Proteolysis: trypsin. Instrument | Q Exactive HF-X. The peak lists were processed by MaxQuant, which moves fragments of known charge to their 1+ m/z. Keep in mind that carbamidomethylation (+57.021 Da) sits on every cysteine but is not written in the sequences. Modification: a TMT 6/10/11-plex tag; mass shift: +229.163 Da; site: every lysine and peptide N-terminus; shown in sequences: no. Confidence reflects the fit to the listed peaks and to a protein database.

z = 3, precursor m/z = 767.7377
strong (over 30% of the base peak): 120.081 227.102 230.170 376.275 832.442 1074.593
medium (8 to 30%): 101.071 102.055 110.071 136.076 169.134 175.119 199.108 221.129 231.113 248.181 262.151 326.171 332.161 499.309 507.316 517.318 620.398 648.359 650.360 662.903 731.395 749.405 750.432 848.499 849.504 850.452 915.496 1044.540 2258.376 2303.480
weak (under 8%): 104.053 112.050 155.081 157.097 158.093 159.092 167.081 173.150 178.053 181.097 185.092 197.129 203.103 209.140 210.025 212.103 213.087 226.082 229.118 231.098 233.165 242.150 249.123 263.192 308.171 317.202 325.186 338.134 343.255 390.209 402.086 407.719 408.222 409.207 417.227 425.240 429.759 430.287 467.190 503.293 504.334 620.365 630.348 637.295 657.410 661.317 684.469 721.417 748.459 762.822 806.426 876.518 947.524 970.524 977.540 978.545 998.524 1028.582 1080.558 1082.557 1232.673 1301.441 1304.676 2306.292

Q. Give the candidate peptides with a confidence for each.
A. SISMTTFTEPEVVFLQSR
Confidence: 99%

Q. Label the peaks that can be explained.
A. 1074.593 -> y9, 120.081 -> immonium F, 230.170 -> whole tag, 227.102 -> internal-EP, 832.442 -> b6-H2O, 650.360 -> y5, 850.452 -> b6, 517.318 -> b3, 326.171 -> internal-PEV, 648.359 -> b4, 749.405 -> b5, 199.108 -> internal-EP-CO, 731.395 -> b5-H2O, 175.119 -> y1, 102.055 -> immonium E, 231.113 -> internal-TF-H2O, 221.129 -> internal-TF-CO, 332.161 -> internal-ISM, 101.071 -> immonium Q, 262.151 -> y2, 499.309 -> b3-H2O, 848.499 -> y7, 430.287 -> b2, 104.053 -> immonium M, 978.545 -> y8 M+1, 1304.676 -> y11, 503.293 -> y4, 213.087 -> internal-TE-H2O, 977.540 -> y8, 185.092 -> internal-TT-H2O, 1080.558 -> b8-H2O, 242.150 -> internal-LQ, 229.118 -> internal-EV, 425.240 -> internal-PEVV, 390.209 -> y3, 317.202 -> b1, 630.348 -> b4-H2O, 620.365 -> a4, 231.098 -> internal-TE, 203.103 -> internal-TT, 158.093 -> y1-NH3, 249.123 -> internal-TF

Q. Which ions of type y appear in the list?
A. y1, y2, y3, y4, y5, y7, y8, y9 and y11.

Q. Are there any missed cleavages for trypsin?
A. None were missed.

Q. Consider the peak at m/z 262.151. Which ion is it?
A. mz=262.151; ion=y2; description=the last 2 residues (SR), charge 1+